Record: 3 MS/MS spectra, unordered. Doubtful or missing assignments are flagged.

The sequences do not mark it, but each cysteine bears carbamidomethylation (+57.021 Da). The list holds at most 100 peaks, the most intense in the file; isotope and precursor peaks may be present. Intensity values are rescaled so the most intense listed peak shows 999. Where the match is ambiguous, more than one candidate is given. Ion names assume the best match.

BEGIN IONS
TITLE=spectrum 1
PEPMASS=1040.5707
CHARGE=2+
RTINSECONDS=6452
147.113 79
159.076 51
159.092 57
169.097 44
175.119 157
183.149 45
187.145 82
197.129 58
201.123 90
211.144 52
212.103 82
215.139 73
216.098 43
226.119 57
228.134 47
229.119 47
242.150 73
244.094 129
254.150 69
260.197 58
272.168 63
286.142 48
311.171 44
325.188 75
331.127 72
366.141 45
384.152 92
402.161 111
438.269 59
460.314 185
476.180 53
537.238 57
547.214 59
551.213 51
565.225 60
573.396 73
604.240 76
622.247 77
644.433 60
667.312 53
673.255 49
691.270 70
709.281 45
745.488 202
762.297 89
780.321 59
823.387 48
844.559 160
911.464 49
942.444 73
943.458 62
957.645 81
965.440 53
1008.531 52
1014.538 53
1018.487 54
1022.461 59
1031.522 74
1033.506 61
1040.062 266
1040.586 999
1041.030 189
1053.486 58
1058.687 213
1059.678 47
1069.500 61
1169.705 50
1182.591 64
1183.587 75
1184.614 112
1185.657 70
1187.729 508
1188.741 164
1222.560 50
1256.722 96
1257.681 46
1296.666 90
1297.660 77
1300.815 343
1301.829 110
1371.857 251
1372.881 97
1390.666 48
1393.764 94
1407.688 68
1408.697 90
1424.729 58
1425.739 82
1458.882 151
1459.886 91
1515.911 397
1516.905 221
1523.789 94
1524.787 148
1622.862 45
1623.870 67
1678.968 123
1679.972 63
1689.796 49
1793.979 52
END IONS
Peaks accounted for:
y(1)+	147.113
b(2)+	159.076
internal TL-CO	187.145
internal TL-H2O	197.129
internal VT	201.123
b(3)-H2O+	212.103
internal TL	215.139
internal SAG	216.098
internal AGD	244.094
y(2)+	260.197
internal SAGD	331.127
b(5)-H2O+	384.152
b(5)+	402.161
y(4)+	460.314
b(6)-H2O+	547.214
b(6)+	565.225
y(5)+	573.396
b(7)-H2O+	604.240
b(7)+	622.247
y(6)+	644.433
b(8)-H2O+	691.270
b(8)+	709.281
y(7)+	745.488
b(9)-H2O+	762.297
b(9)+	780.321
y(8)+	844.559
y(9)+	957.645
b(11)+	1022.461
y(10)+	1058.687
y(11)-H2O+	1169.705
y(11)+	1187.729
y(11)+ M+1	1188.741
y(12)+	1300.815
y(12)+ M+1	1301.829
y(13)+	1371.857
y(14)+	1458.882
y(14)+ M+1	1459.886
y(15)+	1515.911
y(15)+ M+1	1516.905
y(16)+	1678.968
y(16)+ M+1	1679.972
y(17)+	1793.979
Potential peptides:
  ASAGDYGSAIETLVTAISLIK (confidence 99%)

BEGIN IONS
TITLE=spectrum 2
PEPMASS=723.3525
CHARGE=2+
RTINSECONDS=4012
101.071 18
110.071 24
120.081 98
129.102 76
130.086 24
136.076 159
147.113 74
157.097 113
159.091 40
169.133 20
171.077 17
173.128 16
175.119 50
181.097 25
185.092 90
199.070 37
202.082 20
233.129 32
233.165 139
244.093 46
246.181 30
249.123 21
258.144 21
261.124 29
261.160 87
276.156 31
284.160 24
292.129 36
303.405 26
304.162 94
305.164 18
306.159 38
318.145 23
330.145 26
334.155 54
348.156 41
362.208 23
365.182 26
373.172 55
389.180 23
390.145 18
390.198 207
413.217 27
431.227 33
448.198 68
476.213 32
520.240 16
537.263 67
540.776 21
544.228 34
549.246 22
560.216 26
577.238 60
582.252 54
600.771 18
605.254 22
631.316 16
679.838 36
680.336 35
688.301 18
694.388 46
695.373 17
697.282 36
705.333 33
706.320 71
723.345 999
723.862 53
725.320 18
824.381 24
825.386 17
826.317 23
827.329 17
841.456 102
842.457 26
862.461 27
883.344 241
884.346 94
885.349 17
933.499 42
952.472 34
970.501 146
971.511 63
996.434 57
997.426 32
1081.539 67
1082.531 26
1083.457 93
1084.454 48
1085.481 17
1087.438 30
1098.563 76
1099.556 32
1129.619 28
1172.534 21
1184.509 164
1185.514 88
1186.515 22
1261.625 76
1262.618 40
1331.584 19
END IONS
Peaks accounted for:
imm Q	101.071
imm H	110.071
imm F	120.081
y(1)-H2O+	129.102
y(1)-NH3+	130.086
imm Y	136.076
y(1)+	147.113
a(2)+	157.097
b(2)+	185.092
y(2)+	246.181
b(3)-H2O+	330.145
b(3)+	348.156
internal PYQ	389.180
b(4)+	476.213
y(9)-H2O++	540.776
b(9)++	544.228
b(10)++	600.771
b(5)+	605.254
y(10)++	631.316
y(11)++	679.838
y(11)++ M+1	680.336
y(6)+	694.388
y(7)+	841.456
y(7)+ M+1	842.457
y(8)+	970.501
y(8)+ M+1	971.511
y(9)-NH3+	1081.539
b(9)+	1087.438
y(9)+	1098.563
y(10)+	1261.625
Potential peptides:
  SPYQEFTD[Dehydrated]HLVK (confidence 55%)
  SPYQEFT[Dehydrated]DHLVK (confidence 35%)
The peaks do not settle the modification site.

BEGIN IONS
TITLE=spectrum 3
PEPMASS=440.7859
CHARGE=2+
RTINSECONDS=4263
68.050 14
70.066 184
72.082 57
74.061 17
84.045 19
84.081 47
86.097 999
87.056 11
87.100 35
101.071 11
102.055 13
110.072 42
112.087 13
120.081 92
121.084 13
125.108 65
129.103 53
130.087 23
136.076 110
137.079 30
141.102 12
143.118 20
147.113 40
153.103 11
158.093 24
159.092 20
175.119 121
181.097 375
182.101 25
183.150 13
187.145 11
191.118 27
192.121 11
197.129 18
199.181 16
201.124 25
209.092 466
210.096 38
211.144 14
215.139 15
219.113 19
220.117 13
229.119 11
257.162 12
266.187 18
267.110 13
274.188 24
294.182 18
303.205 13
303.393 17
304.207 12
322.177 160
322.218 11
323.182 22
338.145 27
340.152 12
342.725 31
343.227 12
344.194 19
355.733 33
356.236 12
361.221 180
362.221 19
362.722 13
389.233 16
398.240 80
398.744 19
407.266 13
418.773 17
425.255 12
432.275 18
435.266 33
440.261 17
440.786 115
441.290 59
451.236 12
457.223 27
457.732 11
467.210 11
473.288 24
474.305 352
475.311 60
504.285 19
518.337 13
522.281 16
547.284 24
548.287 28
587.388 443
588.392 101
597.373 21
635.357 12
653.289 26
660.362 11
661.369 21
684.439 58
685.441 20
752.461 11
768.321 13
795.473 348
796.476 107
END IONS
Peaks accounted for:
imm P	70.066
imm V	72.082
imm L/I	86.097
imm L/I M+1	87.100
imm R-NH3	112.087
internal T[Dehydrated]P-CO	153.103
y(1)-NH3+	158.093
y(1)+	175.119
internal T[Dehydrated]P	181.097
internal T[Dehydrated]P M+1	182.101
internal PL-CO	183.150
b(2)+	197.129
internal LS	201.124
internal PL	211.144
y(2)-NH3+	257.162
a(3)+	266.187
y(2)+	274.188
b(3)+	294.182
y(6)++	342.725
y(6)++ M+1	343.227
y(3)-NH3+	344.194
y(3)+	361.221
y(3)+ M+1	362.221
b(4)+	407.266
parent-NH3++	432.275
parent++	440.786
parent++ M+1	441.290
y(4)+	474.305
y(4)+ M+1	475.311
y(5)+	587.388
y(5)+ M+1	588.392
y(6)+	684.439
y(6)+ M+1	685.441
Potential peptides:
  LT[Dehydrated]PLLSVR (confidence 85%)

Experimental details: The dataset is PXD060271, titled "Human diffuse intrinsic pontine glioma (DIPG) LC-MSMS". This sample is of Homo sapiens origin. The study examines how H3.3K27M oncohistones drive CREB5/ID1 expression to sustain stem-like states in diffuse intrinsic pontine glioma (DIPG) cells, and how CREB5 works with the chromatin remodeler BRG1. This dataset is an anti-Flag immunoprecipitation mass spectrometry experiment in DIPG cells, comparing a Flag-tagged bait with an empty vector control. Experimental condition: material: cells; extract: anti-Flag immunoprecipitation. Proteins were subjected to digestion with trypsin. Acquired on Q Exactive HF with HCD.